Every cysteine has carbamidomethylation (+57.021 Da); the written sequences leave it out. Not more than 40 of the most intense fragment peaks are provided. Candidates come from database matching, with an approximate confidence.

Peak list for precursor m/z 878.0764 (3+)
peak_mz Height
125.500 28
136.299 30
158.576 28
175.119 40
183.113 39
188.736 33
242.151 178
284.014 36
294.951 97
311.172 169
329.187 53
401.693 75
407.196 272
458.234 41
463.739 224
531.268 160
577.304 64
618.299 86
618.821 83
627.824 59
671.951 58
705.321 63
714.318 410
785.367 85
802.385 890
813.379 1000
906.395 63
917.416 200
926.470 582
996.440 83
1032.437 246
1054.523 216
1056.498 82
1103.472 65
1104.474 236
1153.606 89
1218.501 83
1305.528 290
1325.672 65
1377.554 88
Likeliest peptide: MSPEGTLVIQVTASDADDPSSGNNAR - 90%
Mods: none | Formula: C106H174N32O44S | Monoisotopic mass: 2631.2082 Da | Precursor mass error: -0.3 ppm | Bonds covered: 10 of 25 | Protein's organism: Homo sapiens
Annotation:
  802.39 y8
  1305.53 y13
  1032.44 y10
  917.42 y9
  531.27 y5
  618.30 y6
  785.37 y8-NH3
  1218.50 y12
  401.69 y8^2
  1103.47 y11
  705.32 y7
  175.12 y1

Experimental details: Sampled organism(s): Homo sapiens. Ions fragmented via HCD.